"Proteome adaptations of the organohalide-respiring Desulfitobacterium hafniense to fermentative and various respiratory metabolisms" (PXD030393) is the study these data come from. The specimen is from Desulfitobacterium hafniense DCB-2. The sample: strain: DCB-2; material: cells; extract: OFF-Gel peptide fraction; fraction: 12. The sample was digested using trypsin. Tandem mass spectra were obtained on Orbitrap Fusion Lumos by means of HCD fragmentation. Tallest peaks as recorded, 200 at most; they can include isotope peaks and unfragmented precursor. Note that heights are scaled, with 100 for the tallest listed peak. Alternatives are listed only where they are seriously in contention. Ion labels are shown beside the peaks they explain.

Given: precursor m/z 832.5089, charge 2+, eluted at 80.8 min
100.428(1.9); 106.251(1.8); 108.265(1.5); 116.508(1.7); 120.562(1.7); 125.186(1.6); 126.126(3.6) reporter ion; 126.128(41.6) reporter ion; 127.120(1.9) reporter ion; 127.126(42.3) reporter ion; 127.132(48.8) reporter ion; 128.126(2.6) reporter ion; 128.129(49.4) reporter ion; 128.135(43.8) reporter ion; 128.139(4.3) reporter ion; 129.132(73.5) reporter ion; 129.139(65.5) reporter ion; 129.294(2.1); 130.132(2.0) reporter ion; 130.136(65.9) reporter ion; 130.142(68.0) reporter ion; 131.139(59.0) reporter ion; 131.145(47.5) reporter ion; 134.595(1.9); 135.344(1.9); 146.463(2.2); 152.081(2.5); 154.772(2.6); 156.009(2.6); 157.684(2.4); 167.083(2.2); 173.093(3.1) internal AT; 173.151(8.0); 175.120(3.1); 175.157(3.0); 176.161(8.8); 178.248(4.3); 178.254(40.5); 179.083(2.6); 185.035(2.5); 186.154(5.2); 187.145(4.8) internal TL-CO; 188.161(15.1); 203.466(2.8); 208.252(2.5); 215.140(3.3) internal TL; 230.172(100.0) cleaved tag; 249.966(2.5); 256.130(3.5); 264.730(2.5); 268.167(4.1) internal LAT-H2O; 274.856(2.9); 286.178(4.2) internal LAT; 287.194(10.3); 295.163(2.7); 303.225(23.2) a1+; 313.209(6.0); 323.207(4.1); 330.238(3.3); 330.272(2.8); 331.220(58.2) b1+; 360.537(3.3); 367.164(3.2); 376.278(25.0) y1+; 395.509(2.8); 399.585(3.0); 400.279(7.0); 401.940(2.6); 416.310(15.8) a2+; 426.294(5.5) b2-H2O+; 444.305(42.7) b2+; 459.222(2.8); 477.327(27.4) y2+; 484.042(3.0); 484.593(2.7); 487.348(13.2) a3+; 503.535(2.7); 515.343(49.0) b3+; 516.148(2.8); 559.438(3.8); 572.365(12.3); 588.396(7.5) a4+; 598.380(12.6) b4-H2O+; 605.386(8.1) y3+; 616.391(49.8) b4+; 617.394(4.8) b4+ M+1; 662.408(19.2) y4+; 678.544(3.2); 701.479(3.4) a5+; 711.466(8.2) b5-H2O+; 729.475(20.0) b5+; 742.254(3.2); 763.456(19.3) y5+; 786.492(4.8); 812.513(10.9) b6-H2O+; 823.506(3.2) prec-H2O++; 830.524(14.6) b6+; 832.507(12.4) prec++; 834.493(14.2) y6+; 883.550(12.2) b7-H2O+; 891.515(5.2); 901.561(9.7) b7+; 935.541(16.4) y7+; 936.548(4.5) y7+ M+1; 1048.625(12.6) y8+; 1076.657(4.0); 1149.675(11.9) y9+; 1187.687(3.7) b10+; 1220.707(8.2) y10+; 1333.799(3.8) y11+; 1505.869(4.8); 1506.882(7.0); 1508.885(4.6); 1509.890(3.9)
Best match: [TMT6plex]-TLATLTATGQTK[TMT6plex], probability 99%
PTMs: a TMT 6/10/11-plex tag on the N-terminus and a TMT 6/10/11-plex tag on K12
Precursor error: +6.6 ppm
Explained intensity: 83%
Backbone bonds with an ion: 11 of 11
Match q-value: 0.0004
Source protein: Acetylornithine aminotransferase (argD, B8FWV0)
Protein positions: 144-155
Protein's organism: Desulfitobacterium hafniense
Precursor neutral mass: 1663.003 Da
Residues the ladder does not order: none